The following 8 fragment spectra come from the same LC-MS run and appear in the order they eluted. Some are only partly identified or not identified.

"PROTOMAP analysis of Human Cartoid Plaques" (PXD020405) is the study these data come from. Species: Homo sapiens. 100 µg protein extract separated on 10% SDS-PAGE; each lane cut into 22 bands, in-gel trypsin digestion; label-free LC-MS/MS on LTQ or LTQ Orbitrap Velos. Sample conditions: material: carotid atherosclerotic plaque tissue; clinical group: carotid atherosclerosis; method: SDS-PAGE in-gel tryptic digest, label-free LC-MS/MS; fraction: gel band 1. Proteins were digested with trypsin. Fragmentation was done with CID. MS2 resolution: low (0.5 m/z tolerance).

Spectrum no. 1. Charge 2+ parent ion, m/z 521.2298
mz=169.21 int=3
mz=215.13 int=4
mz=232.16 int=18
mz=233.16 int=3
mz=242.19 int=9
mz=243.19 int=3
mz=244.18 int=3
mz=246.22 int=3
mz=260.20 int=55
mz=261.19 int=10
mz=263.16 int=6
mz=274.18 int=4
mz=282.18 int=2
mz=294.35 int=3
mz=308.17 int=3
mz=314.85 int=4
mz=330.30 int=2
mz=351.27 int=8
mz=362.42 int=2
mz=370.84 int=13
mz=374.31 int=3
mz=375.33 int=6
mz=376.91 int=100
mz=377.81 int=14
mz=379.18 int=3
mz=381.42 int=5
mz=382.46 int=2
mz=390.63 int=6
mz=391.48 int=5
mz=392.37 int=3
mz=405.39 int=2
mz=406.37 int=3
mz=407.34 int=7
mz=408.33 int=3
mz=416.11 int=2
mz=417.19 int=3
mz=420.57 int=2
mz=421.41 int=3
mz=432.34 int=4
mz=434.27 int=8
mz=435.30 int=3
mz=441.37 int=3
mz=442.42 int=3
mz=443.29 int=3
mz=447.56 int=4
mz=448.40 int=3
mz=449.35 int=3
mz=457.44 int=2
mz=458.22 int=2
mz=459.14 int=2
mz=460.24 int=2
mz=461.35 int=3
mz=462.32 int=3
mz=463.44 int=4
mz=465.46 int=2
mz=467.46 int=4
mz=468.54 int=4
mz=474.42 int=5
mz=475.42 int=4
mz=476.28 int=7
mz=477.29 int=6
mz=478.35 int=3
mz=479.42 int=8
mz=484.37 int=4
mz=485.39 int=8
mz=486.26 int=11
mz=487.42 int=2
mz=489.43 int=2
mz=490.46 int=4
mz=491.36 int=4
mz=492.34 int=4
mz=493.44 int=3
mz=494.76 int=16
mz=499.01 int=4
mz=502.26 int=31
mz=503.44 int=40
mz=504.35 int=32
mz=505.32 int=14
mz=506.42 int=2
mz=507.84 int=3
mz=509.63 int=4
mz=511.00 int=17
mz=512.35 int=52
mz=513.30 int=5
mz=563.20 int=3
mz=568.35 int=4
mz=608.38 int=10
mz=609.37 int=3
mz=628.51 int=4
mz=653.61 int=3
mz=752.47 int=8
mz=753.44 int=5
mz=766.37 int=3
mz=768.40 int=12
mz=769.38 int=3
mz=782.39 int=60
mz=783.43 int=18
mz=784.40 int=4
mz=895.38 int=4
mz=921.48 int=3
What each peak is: 294.35 is y2 +FK, 351.27 is y3 +G, 479.42 is y4 +Q, 608.38 is y5 +E, 782.39 is y6 +C(pam), 260.20 is b2 +C(cam)V, 434.27 is b3 +C(pam), 563.20 is b4 +E, 895.38 is b7 +QGF, 242.19 is b2-18, 232.16 is a2, 512.35 is parent-18^2, 435.30 is b3+i, 609.37 is y5+i, 783.43 is y6+i
Potential peptides:
1. C(cam)VC(pam)EQGFK (90%)

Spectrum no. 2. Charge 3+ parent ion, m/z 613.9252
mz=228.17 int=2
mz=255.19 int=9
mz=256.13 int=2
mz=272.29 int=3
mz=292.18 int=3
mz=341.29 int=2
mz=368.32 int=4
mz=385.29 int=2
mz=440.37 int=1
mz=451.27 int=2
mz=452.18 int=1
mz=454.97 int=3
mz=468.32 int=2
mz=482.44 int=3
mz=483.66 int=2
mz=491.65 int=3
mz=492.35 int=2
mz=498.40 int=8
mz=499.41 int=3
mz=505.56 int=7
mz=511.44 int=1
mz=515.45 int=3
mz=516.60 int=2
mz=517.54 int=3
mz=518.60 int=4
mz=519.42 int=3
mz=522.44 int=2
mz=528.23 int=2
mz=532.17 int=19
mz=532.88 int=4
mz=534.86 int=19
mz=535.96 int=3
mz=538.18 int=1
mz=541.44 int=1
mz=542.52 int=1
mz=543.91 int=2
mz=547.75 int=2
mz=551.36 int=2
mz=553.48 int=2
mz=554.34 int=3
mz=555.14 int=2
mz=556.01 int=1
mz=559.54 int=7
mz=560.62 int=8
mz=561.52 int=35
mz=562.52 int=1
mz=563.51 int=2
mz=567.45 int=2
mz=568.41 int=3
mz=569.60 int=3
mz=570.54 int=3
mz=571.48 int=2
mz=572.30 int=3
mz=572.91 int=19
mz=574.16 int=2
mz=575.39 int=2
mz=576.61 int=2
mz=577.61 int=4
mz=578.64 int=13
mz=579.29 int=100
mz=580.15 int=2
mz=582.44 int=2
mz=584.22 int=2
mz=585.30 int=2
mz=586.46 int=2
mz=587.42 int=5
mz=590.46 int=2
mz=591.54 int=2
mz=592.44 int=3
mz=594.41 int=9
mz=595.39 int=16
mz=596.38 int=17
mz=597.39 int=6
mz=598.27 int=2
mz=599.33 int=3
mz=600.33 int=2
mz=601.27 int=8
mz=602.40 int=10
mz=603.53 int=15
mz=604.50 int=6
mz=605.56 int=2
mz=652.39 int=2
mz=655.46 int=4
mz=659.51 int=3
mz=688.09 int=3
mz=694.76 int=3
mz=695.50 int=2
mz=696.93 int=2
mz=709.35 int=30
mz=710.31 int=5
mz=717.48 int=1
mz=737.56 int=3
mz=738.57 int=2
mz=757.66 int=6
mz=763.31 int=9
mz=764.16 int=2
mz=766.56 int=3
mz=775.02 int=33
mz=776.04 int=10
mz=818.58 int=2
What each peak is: none made
Potential peptides: no peptide assigned

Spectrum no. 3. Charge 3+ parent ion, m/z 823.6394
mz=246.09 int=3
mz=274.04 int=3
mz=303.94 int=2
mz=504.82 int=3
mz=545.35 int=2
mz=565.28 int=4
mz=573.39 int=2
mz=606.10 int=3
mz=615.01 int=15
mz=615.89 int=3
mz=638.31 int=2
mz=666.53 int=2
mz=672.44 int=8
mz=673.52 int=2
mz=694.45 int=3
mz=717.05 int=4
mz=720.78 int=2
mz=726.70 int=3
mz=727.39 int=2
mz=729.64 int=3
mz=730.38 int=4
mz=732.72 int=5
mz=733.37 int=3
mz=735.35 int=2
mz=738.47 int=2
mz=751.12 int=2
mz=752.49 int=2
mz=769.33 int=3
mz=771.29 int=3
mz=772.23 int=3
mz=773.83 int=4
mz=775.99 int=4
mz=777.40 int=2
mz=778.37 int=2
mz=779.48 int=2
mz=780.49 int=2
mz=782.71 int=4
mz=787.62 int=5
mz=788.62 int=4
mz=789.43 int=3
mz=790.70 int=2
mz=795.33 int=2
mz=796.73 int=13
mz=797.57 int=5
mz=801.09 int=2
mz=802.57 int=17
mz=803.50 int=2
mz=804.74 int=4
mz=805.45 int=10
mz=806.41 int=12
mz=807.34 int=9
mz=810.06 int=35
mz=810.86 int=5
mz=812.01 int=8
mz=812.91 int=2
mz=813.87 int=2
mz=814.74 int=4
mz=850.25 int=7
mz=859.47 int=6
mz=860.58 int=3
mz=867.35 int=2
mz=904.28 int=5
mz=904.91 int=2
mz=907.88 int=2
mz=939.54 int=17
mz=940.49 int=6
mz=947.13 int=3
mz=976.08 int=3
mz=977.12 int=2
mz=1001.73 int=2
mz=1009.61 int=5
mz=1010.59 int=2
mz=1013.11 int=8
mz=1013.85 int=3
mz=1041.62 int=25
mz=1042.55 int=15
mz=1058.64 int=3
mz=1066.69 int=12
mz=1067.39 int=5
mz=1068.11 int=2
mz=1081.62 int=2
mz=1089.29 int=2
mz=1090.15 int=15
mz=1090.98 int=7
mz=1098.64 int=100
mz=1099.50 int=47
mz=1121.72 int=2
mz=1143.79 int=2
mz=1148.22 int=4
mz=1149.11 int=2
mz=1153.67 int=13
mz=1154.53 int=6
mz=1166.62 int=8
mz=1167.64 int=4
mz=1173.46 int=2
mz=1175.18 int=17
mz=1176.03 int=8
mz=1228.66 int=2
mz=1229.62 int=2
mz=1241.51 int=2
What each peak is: 615.01 is y10^2, 672.44 is y11^2 +D, 810.06 is y13^2 +C(cam)D, 859.47 is y14^2 +V, 939.54 is y15^2 +C(cam), 1041.62 is y17^2 +GM(ox), 1098.64 is y18^2 +N, 274.04 is b2 +C(pam)V, 1153.67 is y9-18, 246.09 is a2, 1090.15 is b18^2 or y18-17^2
Potential peptides:
1. C(pam)VNGM(ox)C(cam)VC(cam)DDGYTGEDC(cam)RDR (75%)
2. something unlisted (25%)

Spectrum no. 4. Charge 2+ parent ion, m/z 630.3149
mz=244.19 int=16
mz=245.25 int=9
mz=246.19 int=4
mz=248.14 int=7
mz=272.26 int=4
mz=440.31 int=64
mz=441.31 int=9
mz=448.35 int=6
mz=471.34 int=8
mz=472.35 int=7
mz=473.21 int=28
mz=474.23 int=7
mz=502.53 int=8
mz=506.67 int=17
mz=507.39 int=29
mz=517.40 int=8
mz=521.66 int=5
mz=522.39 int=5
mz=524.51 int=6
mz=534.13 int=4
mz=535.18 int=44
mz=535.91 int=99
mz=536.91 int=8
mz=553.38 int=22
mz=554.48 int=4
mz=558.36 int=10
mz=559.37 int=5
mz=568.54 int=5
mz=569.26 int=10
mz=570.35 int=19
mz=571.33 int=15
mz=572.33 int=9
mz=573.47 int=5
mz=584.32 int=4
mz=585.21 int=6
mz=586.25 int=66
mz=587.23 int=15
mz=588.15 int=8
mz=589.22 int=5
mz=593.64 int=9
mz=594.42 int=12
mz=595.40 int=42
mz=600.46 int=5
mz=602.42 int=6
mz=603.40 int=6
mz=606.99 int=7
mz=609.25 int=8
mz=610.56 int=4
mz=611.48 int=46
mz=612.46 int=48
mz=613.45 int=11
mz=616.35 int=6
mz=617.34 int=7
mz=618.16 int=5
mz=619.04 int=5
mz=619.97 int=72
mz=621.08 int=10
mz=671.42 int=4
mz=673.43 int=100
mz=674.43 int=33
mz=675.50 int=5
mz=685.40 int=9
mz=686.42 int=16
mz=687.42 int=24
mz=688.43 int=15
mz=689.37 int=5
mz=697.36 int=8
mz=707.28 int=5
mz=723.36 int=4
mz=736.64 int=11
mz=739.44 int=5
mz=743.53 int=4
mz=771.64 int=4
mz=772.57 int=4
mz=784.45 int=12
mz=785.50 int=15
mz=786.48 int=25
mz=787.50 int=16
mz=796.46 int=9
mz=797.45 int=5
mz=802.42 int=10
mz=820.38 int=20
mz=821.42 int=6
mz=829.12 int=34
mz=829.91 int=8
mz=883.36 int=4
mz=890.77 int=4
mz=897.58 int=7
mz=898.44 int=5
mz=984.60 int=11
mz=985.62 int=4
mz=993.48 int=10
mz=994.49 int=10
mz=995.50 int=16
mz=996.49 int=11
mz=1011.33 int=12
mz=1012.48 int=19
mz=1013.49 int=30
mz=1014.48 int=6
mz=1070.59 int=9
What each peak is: 272.26 is y2 +PR, 440.31 is y4 +PA, 553.38 is y5 +I, 739.44 is y6 +W, 796.46 is y7 +G, 897.58 is y8 +T, 984.60 is y9 +S, 707.28 is b6, 820.38 is b7 +I, 802.42 is b7-18, 248.14 is a2, 441.31 is y4+i, 554.48 is y5+i, 797.45 is y7+i, 821.42 is b7+i, 898.44 is y8+i, 985.62 is y9+i
Potential peptides:
1. C(pam)TSTGWIPAPR (70%)
2. something unlisted (30%)

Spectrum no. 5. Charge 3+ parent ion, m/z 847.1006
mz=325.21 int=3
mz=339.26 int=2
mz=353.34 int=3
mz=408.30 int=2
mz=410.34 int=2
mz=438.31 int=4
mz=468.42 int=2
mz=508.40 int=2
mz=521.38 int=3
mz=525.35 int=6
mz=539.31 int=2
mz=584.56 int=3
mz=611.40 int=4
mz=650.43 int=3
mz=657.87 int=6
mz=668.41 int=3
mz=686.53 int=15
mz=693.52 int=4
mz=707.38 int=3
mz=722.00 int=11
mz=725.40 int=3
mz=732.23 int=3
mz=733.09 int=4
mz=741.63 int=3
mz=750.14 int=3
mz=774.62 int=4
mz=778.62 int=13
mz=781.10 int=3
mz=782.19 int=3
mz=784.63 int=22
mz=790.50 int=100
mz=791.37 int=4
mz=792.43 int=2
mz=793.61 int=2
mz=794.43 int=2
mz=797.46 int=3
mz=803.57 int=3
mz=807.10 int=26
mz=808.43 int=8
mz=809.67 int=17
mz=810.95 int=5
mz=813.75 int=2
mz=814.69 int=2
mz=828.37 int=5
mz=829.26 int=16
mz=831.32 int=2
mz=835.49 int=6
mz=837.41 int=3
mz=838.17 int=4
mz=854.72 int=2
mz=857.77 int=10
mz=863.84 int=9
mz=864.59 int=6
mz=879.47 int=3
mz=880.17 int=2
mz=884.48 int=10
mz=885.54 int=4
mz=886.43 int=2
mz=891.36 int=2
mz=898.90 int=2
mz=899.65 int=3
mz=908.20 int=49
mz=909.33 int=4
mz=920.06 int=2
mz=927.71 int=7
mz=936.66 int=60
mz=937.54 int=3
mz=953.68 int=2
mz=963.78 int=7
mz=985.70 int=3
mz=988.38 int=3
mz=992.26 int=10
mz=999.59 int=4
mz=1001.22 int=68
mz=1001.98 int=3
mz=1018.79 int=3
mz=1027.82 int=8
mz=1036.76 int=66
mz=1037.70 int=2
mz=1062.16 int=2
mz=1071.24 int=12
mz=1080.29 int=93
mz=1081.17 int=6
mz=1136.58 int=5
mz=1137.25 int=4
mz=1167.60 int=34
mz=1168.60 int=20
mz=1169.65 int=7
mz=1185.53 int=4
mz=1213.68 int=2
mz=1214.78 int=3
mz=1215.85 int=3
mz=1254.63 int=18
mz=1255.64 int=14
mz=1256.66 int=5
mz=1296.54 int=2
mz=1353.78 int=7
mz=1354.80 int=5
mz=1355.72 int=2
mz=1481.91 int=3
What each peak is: 686.53 is y12^2, 722.00 is y13^2 +A, 778.62 is y14^2 +L, 807.10 is y15^2 +G, 857.77 is y16^2 +T, 908.20 is y17^2 +T, 936.66 is y18^2 +G, 1001.22 is y19^2 +E, 1036.76 is y20^2 +A, 1080.29 is y21^2 +S, 1136.58 is y22^2 +L, 790.50 is y23^3 +P, 1213.68 is y24^2 +G, 809.67 is y24^3, 468.42 is b5, 539.31 is b6 +A, 668.41 is b7 +E, 725.40 is b8 +G, 992.26 is y19-18^2, 1071.24 is y21-18^2, 784.63 is y23-18^3, 707.38 is b8-18, 808.43 is b9-18
Potential peptides:
1. LGPLSAEGTTGLAPAGQTSEE(cam)SRPR (45%)
2. LGPLSAEGTTGLAPAGQTSE(cam)ESRPR (25%)
3. something unlisted (30%)

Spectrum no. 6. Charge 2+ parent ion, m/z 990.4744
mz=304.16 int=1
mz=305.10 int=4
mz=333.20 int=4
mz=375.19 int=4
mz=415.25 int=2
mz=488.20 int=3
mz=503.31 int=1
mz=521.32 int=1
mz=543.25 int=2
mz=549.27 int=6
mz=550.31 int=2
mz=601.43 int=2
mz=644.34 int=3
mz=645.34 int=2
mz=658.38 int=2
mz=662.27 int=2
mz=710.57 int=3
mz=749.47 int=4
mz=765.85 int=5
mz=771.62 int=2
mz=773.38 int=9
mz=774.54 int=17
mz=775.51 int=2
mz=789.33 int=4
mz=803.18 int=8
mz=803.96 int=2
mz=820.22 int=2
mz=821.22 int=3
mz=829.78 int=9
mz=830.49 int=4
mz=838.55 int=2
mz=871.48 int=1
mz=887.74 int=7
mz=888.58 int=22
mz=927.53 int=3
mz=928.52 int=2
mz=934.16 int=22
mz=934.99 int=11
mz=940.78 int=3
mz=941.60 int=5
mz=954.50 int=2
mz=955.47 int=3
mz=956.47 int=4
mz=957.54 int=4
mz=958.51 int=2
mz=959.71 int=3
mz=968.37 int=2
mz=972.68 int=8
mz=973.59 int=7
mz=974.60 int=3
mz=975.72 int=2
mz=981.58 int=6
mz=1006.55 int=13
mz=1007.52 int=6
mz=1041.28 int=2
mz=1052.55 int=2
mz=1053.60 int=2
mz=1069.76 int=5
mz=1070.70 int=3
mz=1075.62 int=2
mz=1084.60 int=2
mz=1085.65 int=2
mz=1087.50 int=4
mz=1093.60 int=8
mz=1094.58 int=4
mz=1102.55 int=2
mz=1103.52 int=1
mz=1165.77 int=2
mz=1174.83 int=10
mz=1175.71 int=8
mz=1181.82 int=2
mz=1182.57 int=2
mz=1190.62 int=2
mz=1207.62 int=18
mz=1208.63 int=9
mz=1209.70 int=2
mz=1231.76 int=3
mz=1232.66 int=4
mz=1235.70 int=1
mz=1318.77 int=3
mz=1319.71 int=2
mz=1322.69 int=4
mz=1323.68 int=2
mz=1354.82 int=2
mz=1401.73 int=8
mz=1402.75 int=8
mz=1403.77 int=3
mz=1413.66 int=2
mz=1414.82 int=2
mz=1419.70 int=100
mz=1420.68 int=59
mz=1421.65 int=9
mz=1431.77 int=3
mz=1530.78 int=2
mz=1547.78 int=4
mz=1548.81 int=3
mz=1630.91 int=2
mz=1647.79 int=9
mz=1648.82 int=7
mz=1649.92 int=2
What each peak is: 333.20 is y3 +SVK, 549.27 is y5 +TD, 749.47 is y7 +SI, 1006.55 is y9 +PC(cam), 1093.60 is y10 +S, 1207.62 is y11 +N, 1322.69 is y12 +D, 1419.70 is y13 +P, 710.57 is y13^2, 1547.78 is y14 +K, 774.54 is y14^2, 838.55 is y15^2 +Q, 305.10 is b2 +(fo)-YI, 658.38 is b5 +QKP, 773.38 is b6 +D, 1318.77 is b11, 1431.77 is b12 +I, 1647.79 is b14 +TD, 644.34 is y6-18, 1401.73 is y13-18, 1402.75 is y13-17, 415.25 is b3-18, 956.47 is b8-18, 1413.66 is b12-18, 981.58 is parent-18^2, 550.31 is y5+i, 1007.52 is y9+i, 1094.58 is y10+i, 1208.63 is y11+i, 1319.71 is b11+i, 1323.68 is y12+i, 1420.68 is y13+i, 1548.81 is y14+i, 1648.82 is b14+i
Potential peptides:
1. (fo)-YIQKPDNSPC(cam)SITDSVK (85%)
2. something unlisted (15%)

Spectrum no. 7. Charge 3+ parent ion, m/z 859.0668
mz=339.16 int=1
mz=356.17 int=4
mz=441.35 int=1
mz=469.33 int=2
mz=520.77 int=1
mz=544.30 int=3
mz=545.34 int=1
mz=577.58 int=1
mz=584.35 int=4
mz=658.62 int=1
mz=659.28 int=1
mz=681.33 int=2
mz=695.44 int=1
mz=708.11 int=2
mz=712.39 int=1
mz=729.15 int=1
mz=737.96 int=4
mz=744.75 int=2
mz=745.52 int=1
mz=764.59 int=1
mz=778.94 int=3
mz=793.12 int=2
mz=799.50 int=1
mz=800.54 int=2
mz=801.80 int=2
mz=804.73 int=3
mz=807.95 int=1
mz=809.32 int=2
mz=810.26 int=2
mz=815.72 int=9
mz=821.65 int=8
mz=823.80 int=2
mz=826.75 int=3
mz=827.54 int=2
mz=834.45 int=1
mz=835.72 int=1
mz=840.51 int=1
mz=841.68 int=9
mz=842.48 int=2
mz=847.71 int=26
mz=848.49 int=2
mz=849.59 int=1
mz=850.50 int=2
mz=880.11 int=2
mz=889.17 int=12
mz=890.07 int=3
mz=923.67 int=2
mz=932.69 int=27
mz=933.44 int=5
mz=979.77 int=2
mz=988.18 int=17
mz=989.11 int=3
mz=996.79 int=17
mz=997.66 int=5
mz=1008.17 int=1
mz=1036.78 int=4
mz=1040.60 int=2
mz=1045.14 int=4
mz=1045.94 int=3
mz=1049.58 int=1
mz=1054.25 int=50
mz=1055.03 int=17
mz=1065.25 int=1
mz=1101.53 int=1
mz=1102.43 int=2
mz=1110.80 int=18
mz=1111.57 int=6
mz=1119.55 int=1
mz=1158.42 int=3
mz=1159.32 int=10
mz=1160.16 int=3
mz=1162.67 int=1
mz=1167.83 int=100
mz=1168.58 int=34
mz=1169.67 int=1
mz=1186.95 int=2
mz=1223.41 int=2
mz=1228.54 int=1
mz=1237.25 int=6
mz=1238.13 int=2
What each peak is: 544.30 is y5, 889.17 is y15^2, 932.69 is y16^2 +S, 996.79 is y17^2 +Q, 1110.80 is y19^2 +LD, 778.94 is y20^3 +N, 821.65 is y21^3 +Q, 356.17 is b3 +IQN, 584.35 is b5 +LD, 815.72 is y21-18^3 or y21-17^3, 1054.25 is y18^2 or y9, 1167.83 is y20^2 or y10, 545.34 is y5+i
Potential peptides:
1. IQNLDQSC(cam)QGTYIC(pam)QAHGPWGK (25%)
2. something unlisted (75%)

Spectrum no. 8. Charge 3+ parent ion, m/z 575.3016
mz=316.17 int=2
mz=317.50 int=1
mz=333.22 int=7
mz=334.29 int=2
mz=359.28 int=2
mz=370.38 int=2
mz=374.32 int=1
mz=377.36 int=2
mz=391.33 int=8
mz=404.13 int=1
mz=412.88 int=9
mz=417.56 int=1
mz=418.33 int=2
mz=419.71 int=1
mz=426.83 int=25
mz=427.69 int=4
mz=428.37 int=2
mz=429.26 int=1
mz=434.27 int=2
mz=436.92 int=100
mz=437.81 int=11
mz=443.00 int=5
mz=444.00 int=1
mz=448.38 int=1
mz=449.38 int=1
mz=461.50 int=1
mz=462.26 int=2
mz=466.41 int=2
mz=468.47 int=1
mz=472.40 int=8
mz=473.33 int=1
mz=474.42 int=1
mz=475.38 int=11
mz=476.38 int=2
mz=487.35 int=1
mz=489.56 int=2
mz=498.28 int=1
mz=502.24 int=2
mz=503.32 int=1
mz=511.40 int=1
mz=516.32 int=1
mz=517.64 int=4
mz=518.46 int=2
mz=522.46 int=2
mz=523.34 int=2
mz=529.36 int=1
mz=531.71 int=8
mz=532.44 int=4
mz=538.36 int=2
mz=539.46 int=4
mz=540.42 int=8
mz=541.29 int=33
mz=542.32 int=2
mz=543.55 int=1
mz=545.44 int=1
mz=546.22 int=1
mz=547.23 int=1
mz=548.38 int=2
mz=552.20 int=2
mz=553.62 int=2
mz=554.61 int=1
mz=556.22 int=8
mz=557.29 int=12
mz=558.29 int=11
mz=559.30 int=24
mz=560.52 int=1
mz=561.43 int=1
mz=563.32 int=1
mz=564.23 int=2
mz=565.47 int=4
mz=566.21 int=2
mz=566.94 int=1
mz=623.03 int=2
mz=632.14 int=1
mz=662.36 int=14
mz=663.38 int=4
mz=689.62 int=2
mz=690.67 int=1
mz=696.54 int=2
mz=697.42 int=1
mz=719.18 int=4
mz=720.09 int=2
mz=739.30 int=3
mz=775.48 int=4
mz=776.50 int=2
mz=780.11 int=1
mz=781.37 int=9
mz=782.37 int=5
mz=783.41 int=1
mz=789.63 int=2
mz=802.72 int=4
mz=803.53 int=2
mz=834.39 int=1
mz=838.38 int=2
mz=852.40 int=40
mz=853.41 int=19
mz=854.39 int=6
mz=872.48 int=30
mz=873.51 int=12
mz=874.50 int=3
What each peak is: 333.22 is y2 +WK, 662.36 is y5 +SLE, 872.48 is y7 +PI, 436.92 is y7^2, 472.40 is y8^2 +A, 781.37 is b7, 391.33 is b7^2, 852.40 is b8 +A, 426.83 is b8^2, 475.38 is b9^2 +P, 531.71 is b10^2 +I, 696.54 is b13^2 +SLE, 316.17 is y2-17, 557.29 is y4-18, 663.38 is y5+i, 782.37 is b7+i, 853.41 is b8+i, 873.51 is y7+i
Potential peptides:
1. C(pam)LIHDGAAPISLEWK (65%)
2. something unlisted (35%)